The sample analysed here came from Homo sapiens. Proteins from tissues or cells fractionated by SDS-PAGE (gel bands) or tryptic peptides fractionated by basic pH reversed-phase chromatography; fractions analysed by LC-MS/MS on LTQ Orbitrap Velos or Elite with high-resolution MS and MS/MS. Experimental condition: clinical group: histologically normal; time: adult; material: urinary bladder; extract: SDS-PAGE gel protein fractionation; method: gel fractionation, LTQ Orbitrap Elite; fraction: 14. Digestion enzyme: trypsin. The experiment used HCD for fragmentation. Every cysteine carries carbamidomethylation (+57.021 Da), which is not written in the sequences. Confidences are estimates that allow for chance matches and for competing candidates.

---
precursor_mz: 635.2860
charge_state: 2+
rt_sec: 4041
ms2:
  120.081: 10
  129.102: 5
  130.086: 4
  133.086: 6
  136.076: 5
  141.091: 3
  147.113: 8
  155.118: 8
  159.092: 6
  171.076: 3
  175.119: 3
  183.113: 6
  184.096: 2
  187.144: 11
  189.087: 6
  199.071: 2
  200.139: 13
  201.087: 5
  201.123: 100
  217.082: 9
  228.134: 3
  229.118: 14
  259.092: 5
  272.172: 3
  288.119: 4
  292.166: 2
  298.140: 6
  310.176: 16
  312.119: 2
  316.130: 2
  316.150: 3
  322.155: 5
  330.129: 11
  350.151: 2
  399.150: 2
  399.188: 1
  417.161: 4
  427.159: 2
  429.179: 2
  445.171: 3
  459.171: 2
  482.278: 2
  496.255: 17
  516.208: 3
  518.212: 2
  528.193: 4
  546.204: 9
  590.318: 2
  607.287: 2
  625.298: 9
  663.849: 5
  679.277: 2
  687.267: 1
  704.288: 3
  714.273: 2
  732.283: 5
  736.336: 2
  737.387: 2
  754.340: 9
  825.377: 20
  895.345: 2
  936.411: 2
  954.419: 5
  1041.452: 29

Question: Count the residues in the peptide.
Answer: 10 residues long.

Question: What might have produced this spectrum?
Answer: N(+0.98)ISEAEEWYK
Probability: 99%

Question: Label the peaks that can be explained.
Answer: 147.113 y1 +K; 310.176 y2 +Y; 496.255 y3 +W; 625.298 y4 +E; 754.340 y5 +E; 825.377 y6 +A; 954.419 y7 +E; 1041.452 y8 +S; 229.118 b2 +N(+0.98)I; 316.150 b3 +S; 129.102 y1-H2O; 130.086 y1-NH3; 292.166 y2-H2O; 607.287 y4-H2O; 736.336 y5-H2O; 936.411 y7-H2O; 298.140 b3-H2O; 201.123 a2; 189.087 int. SE-CO; 199.071 int. SE-H2O; 201.087 int. EA; 217.082 int. SE; 259.092 int. EE; 288.119 int. SEA; 312.119 int. EAE-H2O; 316.130 int. EW; 322.155 int. WY-CO; 330.129 int. EAE; 350.151 int. WY; 417.161 int. SEAE; 427.159 int. EEW-H2O; 445.171 int. EEW; 459.171 int. EAEE; 516.208 int. AEEW; 136.076 immonium Y; 159.092 immonium W

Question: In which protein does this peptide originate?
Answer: Desmin (DES, P17661), residues 288 to 297.

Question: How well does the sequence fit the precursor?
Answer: The calculated m/z equals 635.2853; accordingly, the error equals +1.1 ppm.

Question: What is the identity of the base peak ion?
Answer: You are looking at a2 at m/z 201.123, which corresponds to the first 2 residues (NI), charge 1+, minus CO.